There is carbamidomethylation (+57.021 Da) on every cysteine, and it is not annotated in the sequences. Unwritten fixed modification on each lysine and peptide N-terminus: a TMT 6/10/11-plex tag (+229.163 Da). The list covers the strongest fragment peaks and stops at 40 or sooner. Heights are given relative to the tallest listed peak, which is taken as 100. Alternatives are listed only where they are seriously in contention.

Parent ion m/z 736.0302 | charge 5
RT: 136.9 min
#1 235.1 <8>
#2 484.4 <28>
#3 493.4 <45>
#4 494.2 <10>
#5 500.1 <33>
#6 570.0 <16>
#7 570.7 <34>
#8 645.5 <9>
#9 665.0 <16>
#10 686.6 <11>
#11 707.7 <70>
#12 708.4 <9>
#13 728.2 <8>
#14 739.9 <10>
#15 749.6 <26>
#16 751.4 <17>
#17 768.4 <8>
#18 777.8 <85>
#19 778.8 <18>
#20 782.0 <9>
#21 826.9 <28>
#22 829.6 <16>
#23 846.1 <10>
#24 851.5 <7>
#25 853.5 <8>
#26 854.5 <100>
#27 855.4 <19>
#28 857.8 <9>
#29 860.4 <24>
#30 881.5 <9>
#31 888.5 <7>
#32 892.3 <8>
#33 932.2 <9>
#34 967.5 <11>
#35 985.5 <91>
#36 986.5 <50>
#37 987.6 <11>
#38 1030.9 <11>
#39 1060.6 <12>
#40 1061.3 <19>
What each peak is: 493.4 -> y8²⁺ | 570.7 -> b6²⁺ | 707.7 -> b13³⁺ | 739.9 -> b14³⁺ | 749.6 -> b7²⁺ | 751.4 -> y6 | 777.8 -> b15³⁺ | 826.9 -> b16³⁺ | 854.5 -> b9²⁺ or b17-H2O³⁺ | 860.4 -> b17³⁺ | 888.5 -> y7 | 967.5 -> y8-H2O | 985.5 -> y8 | 986.5 -> y8 iso1 | 1030.9 -> y25³⁺ | 1060.6 -> b13²⁺
Candidates, best first:
- KPFPLVKPLPGEEPLFTIPHTQEAFR | 0.90
Calculated mass: 3675.1161 Da
Mass error: -0.4 ppm
Backbone bonds with an ion: 11 of 25
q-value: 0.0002
Neutral mass: 3675.115 Da
Stretches of unproven order: P2-V6, P8-E13, T21-R26

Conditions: Sample origin: Homo sapiens. The digesting enzyme was trypsin. Fragmentation by CID; spectra measured on Orbitrap Fusion. Expect fragment mass errors of up to 0.5 m/z.